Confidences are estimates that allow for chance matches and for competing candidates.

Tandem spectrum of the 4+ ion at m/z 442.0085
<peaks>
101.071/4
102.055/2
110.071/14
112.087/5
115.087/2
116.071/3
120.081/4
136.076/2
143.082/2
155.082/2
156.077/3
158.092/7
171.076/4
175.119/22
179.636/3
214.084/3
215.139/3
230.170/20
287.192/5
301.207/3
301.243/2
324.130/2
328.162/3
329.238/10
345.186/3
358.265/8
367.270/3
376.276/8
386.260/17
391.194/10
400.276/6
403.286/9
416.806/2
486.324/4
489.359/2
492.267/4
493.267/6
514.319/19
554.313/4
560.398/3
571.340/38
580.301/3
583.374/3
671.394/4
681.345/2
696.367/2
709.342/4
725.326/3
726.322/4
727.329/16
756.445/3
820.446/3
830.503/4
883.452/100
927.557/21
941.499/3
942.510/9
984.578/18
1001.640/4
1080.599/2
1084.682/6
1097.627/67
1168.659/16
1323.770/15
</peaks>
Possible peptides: {"(+229.16)-GVQGPP(+15.99)GPAGK(+229.16)P(+15.99)GR": "75%"}
Peaks accounted for: 175.12 = y1+ | 345.19 = y3+ | 830.50 = y6+ | 927.56 = y7+ | 984.58 = y8+ | 1097.63 = y9+ | 287.19 = b1+ | 386.26 = b2+ | 514.32 = b3+ | 571.34 = b4+ | 158.09 = y1-NH3+ | 328.16 = y3-NH3+ | 1080.60 = y9-NH3+ | 554.31 = b4-NH3+ | 820.45 = b7-H2O+ | 358.27 = a2+ | 486.32 = a3+ | 143.08 = int. P(+15.99)G-CO | 155.08 = int. GP | 171.08 = int. P(+15.99)G | 583.37 = int. PAGK(+229.16) | 101.07 = Imm-Q | 112.09 = Imm-R-NH3 | 230.17 = whole tag

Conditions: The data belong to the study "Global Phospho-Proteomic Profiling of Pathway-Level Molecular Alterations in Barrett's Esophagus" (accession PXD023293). Organism of origin: Homo sapiens. The sample: material: esophageal biopsy; multiplexed: Barrett's esophagus, paired adjacent normal and non-Barrett's control biopsies. The digestion used trypsin. Which instrument? Q Exactive HF-X. Where isotope peaks gave a fragment's charge, it was converted to its singly charged m/z.